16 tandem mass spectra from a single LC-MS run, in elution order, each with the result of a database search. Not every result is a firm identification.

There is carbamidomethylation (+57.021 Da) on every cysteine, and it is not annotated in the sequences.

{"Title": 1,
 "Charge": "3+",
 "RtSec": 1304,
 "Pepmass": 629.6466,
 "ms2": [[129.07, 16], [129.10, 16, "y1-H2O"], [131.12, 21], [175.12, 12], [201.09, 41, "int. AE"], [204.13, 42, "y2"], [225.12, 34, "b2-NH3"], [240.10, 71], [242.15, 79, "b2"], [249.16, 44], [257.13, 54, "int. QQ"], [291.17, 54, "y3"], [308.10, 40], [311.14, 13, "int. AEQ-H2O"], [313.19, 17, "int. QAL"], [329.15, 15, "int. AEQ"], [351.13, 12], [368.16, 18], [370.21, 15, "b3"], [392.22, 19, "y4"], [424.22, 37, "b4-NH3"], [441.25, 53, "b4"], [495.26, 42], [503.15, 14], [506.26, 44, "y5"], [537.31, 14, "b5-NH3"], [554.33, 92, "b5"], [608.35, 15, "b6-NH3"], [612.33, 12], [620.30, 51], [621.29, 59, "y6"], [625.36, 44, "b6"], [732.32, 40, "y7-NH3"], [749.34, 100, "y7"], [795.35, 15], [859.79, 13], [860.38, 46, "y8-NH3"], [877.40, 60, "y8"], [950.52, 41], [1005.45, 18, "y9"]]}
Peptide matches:
1. LQQALAEQQQQN(deam)NTSGK, likely, 75%
2. LQQALAEQQQQ(deam)NNTSGK, unlikely, 15%
3. LQQALAEQQQQNN(deam)TSGK, unlikely, 5%
Same sequence; the site is what is uncertain.

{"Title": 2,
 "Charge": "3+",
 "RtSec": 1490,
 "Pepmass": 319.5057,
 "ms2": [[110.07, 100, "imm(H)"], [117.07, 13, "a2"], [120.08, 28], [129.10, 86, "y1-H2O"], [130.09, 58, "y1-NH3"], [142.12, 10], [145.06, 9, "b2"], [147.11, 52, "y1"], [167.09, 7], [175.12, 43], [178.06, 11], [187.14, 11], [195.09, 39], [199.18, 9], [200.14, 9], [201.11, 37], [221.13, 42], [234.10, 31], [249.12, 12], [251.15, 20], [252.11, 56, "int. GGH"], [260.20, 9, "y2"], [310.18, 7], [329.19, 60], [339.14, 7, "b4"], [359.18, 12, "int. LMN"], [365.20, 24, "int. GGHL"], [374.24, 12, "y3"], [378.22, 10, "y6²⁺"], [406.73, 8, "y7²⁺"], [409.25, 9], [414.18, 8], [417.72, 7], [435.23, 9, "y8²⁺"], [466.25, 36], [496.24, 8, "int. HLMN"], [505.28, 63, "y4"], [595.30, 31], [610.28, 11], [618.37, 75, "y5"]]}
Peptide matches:
1. SGGHLMNLK, confident, 99%

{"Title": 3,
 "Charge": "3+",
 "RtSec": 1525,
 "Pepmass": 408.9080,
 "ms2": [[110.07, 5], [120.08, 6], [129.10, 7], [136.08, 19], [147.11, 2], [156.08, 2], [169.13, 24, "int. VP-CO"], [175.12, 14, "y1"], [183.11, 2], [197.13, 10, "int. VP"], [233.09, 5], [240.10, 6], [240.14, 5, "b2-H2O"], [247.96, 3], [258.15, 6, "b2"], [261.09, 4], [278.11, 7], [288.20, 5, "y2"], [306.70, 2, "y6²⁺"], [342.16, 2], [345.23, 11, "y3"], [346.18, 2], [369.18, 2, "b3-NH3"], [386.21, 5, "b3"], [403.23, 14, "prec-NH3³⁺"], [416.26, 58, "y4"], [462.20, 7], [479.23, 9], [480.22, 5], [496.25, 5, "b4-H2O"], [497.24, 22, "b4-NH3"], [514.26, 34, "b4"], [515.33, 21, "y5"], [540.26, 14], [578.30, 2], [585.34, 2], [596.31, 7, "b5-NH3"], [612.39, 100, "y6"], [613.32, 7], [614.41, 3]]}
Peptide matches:
1. KQ(deam)QQVPVAGIR, probable, 85%
2. KQQ(deam)QVPVAGIR, unlikely, 15%
Same sequence; the site is what is uncertain.

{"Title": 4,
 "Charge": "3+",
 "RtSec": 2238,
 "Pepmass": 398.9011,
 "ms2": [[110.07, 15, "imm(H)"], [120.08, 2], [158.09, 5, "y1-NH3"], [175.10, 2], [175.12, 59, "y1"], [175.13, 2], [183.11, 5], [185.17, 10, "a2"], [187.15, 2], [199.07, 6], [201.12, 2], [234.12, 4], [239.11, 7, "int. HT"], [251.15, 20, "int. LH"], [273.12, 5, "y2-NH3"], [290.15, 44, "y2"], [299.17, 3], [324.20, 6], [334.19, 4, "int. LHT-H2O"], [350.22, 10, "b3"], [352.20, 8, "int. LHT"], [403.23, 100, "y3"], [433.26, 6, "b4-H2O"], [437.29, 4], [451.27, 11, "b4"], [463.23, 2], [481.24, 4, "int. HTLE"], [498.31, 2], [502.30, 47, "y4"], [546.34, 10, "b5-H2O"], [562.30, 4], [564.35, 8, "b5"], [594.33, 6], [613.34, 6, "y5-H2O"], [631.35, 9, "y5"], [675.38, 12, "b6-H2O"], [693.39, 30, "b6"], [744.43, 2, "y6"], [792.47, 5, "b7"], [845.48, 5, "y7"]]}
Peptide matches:
1. VLHTLEVLDR, confident, 99%

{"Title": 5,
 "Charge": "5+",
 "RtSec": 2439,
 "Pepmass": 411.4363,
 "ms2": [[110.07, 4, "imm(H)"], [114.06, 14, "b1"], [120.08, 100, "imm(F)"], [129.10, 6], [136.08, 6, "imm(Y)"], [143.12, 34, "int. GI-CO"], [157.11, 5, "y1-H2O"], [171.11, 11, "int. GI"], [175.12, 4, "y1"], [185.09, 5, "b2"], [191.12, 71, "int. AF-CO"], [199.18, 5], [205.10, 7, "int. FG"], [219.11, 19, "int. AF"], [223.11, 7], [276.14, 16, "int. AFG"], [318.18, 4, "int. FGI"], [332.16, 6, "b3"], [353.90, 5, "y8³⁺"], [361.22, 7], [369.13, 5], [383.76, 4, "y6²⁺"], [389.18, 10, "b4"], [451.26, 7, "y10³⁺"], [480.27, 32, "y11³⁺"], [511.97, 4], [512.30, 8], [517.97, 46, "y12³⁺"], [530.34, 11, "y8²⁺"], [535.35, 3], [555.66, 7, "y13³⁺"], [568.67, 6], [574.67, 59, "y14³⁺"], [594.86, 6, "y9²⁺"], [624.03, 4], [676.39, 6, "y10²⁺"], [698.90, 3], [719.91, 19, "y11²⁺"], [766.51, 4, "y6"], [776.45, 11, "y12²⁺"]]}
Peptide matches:
1. (ac)-AAFGILSYEHRPLKRPR, confident, 99%

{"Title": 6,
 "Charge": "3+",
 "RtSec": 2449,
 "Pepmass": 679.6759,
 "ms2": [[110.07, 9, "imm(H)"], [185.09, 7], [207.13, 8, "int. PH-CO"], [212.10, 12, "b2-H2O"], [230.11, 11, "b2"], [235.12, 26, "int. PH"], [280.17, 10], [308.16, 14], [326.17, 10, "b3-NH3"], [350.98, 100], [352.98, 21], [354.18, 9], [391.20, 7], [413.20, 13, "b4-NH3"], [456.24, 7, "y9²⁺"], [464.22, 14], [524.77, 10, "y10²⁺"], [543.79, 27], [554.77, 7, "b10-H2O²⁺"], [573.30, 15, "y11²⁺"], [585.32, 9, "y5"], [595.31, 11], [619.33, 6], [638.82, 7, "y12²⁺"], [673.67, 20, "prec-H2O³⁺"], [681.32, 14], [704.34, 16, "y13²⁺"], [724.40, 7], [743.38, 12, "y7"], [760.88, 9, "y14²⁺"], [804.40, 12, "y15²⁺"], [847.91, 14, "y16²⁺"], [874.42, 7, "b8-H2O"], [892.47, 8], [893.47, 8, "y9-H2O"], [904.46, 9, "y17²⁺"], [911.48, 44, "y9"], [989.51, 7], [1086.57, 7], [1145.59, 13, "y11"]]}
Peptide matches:
1. QTLSSIMMPHPASAPFGHK, confident, 99%

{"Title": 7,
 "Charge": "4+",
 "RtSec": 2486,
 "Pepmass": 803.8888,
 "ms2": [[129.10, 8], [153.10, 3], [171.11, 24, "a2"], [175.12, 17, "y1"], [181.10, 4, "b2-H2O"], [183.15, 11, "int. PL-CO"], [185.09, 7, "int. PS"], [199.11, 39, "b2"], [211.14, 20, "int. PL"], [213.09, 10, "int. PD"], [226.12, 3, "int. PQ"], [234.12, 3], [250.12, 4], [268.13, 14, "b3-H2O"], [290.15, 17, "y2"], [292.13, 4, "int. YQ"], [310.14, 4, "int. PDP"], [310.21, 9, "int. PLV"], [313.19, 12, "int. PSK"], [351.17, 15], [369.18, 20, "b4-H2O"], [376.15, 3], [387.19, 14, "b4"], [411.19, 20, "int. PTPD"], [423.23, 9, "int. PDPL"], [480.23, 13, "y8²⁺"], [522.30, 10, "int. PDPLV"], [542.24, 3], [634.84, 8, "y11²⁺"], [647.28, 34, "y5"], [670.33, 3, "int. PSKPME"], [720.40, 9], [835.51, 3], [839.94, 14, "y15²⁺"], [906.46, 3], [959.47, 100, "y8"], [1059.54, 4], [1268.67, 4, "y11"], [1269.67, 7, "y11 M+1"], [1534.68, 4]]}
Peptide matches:
1. TPSTPQSQHFYQMPTPDPLVPSKPMEDR via the M+1 peak, probable, 90%

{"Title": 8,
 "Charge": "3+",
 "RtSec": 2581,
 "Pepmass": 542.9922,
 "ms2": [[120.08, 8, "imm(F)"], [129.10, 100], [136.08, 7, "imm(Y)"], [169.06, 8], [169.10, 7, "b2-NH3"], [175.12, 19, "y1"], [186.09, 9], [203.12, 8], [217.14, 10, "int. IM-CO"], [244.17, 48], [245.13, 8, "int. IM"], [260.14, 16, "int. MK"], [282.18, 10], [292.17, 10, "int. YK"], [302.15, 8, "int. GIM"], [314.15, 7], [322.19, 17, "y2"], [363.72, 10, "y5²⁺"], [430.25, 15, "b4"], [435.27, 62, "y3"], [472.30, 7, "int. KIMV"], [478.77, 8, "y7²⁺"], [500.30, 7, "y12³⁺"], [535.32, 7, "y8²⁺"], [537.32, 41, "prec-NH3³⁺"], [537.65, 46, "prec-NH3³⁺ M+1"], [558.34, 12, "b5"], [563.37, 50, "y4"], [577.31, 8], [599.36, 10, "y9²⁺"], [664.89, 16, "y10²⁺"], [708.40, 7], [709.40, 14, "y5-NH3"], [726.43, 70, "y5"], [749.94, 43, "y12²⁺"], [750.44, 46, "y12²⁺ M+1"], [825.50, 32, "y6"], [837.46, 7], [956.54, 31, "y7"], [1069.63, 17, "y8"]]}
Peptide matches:
1. KGIMKIMVYKIFR, confident, 99%

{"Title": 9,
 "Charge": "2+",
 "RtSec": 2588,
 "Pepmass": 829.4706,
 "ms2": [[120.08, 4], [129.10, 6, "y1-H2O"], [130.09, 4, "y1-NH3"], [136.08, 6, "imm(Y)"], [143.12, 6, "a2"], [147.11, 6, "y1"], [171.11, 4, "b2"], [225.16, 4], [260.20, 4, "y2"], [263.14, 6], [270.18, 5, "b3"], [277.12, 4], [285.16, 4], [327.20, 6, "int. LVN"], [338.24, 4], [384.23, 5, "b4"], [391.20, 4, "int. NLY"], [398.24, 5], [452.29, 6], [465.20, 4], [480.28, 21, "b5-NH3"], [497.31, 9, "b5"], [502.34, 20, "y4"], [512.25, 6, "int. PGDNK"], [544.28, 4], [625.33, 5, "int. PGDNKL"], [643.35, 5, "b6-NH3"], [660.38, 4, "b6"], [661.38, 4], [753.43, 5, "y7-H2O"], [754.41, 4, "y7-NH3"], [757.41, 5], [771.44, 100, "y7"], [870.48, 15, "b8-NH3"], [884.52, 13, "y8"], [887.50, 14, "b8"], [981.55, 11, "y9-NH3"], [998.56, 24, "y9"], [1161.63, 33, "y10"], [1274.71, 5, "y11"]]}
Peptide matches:
1. GLVNLYNLPGDNKLK, confident, 99%

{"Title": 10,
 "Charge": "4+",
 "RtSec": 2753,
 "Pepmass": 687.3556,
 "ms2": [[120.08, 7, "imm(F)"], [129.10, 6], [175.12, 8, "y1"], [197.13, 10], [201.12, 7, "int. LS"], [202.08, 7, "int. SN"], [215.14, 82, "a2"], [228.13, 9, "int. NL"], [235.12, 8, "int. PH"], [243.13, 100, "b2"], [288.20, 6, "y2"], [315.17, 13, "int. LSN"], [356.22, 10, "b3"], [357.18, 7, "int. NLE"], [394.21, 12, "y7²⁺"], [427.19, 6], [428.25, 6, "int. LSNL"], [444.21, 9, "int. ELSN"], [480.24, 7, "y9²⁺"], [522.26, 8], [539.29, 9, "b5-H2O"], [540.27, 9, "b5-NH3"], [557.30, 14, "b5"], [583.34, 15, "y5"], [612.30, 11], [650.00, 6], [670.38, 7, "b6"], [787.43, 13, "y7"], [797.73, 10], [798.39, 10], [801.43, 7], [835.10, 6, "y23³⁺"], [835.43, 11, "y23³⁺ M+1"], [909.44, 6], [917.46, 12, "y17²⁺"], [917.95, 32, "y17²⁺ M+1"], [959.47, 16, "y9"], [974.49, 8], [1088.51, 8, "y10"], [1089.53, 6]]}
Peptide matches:
1. LELSNLEIPHQGVQVEGDGFSHAIR via the M+1 peak, likely, 75%
2. LELSNLEIPHQGVQ(deam)VEGDGFSHAIR, unlikely, 10%
3. LELSNLEIPHQ(deam)GVQVEGDGFSHAIR, unlikely, 5%

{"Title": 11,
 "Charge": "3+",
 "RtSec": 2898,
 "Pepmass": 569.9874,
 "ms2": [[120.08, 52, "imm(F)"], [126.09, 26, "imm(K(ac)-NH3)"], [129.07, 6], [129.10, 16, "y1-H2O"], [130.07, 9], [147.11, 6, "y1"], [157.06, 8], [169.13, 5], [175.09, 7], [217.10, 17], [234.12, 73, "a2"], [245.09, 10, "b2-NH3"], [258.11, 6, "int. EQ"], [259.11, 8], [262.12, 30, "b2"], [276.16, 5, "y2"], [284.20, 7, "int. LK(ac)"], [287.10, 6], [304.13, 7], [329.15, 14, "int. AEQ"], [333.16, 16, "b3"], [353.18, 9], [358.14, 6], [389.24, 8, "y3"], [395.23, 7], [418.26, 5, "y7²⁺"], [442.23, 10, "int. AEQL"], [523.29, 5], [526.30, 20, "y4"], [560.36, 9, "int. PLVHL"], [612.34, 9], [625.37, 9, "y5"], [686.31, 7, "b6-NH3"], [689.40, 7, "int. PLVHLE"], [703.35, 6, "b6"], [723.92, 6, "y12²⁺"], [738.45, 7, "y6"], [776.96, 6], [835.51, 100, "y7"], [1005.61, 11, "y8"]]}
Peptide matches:
1. NFAEQLK(ac)PLVHLEK, probable, 95%

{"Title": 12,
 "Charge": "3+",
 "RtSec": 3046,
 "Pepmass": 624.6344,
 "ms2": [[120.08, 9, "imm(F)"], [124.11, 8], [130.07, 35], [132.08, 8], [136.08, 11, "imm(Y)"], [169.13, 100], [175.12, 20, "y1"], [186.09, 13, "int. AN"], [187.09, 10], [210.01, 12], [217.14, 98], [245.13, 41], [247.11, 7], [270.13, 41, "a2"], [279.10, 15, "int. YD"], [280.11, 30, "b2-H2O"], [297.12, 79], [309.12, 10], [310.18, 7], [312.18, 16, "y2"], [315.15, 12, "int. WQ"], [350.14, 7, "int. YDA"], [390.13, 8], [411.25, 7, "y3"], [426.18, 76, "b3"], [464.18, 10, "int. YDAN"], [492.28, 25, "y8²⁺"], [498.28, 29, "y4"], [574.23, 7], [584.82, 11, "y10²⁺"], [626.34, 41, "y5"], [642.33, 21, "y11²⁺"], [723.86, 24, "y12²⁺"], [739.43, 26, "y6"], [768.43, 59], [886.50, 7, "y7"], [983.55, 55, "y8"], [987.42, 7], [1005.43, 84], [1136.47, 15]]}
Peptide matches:
1. (pyro)-QWQYDANPFLQSVHR, confident, 99%

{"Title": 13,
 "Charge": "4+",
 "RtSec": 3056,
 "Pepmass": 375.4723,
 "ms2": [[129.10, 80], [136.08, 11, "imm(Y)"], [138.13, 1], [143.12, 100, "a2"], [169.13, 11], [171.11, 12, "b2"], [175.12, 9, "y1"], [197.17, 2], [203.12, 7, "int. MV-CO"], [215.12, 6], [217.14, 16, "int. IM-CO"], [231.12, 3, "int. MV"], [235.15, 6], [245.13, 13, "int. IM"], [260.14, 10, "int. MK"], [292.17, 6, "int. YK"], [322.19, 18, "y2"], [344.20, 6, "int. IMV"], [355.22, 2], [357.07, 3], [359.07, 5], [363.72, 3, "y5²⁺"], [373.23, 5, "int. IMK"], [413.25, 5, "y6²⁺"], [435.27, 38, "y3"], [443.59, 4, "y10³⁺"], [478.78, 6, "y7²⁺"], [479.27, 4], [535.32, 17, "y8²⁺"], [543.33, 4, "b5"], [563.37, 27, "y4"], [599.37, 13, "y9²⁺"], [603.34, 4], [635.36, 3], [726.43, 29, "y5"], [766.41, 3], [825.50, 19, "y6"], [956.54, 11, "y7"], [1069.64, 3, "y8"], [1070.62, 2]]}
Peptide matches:
1. GIMKIMVYKIFR, confident, 99%

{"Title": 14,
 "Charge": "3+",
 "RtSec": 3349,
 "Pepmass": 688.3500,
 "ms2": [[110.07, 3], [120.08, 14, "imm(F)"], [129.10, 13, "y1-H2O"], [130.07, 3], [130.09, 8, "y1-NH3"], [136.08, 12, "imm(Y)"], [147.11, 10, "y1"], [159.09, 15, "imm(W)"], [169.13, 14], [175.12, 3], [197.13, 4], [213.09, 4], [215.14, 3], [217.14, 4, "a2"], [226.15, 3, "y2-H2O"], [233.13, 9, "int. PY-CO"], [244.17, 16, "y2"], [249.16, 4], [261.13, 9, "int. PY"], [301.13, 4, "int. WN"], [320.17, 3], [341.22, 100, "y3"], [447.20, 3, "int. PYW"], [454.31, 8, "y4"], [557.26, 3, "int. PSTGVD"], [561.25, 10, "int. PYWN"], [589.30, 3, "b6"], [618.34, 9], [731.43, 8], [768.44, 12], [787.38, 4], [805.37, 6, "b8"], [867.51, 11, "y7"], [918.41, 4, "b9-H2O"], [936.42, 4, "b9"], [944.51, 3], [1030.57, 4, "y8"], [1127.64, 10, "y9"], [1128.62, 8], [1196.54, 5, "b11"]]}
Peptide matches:
1. FPSTGVDTMPYWNLLPPK, confident, 99%

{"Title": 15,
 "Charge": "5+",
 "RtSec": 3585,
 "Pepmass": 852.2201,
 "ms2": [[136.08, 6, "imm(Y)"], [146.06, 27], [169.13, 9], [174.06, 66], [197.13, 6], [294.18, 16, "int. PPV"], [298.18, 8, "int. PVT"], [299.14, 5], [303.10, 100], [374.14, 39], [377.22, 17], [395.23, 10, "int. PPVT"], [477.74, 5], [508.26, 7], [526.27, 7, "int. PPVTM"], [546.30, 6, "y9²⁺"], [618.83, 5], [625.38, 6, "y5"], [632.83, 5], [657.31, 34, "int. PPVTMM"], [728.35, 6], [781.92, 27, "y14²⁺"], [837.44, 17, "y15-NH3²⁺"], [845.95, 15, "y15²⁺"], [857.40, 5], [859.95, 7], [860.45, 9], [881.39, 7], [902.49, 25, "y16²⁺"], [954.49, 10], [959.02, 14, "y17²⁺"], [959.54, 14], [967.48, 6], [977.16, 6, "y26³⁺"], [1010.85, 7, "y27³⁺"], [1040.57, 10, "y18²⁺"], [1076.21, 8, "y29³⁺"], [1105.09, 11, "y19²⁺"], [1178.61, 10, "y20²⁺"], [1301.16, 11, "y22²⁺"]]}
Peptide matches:
1. (carb)-MEAPPVTMMPVTGGTINMM(ox)EYLLQGSVLDHSLESLIHR, likely, 65%
2. (carb)-MEAPPVTMMPVTGGTINM(ox)MEYLLQGSVLDHSLESLIHR, unlikely, 10%
Same sequence; the site is what is uncertain.

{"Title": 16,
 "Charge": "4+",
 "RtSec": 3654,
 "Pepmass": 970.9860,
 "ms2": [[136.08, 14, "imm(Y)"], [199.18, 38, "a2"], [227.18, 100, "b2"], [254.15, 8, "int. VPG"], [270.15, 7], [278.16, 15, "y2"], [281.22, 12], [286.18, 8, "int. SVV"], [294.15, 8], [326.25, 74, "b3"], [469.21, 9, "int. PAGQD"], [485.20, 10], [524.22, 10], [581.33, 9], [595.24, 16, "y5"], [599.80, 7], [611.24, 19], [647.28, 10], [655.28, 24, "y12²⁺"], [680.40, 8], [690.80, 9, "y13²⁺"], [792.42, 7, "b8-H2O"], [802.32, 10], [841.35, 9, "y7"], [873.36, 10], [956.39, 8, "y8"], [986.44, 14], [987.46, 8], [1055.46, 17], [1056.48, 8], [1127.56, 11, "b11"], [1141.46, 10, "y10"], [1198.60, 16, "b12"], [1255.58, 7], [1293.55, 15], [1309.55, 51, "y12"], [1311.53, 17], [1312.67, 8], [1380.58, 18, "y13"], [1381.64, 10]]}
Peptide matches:
1. ILVPGNTDSTEALSLSYLVELSVVAPAGQDM(ox)VSDDMK, possible, 60%
2. ILVPGNTDSTEALSLSYLVELSVVAPAGQDMVSDDM(ox)K, unlikely, 30%
Same sequence; the site is what is uncertain.

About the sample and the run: Sample organism: Homo sapiens. The digestion used trypsin. Fragmentation | HCD.